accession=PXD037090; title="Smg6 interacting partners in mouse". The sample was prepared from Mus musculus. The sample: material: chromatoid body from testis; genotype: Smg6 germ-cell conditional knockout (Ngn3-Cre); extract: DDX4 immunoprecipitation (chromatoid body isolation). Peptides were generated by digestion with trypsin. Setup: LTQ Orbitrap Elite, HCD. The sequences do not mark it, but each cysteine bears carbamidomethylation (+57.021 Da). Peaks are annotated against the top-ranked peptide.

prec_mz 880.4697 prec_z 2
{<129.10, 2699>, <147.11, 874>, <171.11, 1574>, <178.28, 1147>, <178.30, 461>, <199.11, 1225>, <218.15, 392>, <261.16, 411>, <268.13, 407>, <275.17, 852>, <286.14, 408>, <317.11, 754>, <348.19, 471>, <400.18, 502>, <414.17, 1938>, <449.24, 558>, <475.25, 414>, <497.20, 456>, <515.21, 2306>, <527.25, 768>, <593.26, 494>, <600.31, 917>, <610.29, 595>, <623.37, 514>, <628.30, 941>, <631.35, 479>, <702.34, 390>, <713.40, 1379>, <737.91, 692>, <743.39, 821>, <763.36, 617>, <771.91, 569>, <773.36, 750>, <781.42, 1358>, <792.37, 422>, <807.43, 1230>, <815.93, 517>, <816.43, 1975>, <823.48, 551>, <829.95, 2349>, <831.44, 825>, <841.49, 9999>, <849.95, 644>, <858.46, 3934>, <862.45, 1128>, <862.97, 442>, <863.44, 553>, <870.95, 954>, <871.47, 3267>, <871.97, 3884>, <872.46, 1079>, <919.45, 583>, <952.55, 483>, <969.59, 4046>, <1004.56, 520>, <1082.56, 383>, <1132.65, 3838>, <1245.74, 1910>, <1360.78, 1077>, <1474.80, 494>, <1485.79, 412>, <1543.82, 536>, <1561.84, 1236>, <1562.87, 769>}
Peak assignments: y1 147.11, y2 218.15, y3 275.17, y5 475.25, y6 631.35, y8 841.49, y9 969.59, y10 1132.65, y11 1245.74, y11^2 623.37, y12 1360.78, y13 1474.80, y13^2 737.91, y14 1561.84, y14^2 781.42, y15^2 829.95, b2 199.11, b3 286.14, b4 400.18, b5 515.21, b6 628.30, b8 919.45, b13 1485.79, b13^2 743.39, b14^2 771.91, b15^2 807.43, y1-H2O 129.10, y8-H2O 823.48, y9-NH3 952.55, y14-H2O 1543.82, b3-H2O 268.13, b5-H2O 497.20, b6-H2O 610.29, b7-H2O 773.36, a2 171.11, a6 600.31, precursor-H2O^2 871.47, precursor-NH3^2 871.97, SND internal 317.11, PSND internal 414.17, PSNDL internal 527.25
Peptide matches:
  TPSNDLYKPLRAEGAK (confidence 99%)
Mods: none; Monoisotopic mass: 1758.9264 Da; Precursor error: -0.9 ppm; Intensity explained: 75%; Backbone bonds with an ion: 13 of 15; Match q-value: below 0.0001; Measured neutral mass: 1758.925 Da; Order not shown by the fragments: P9-L10, A12-E13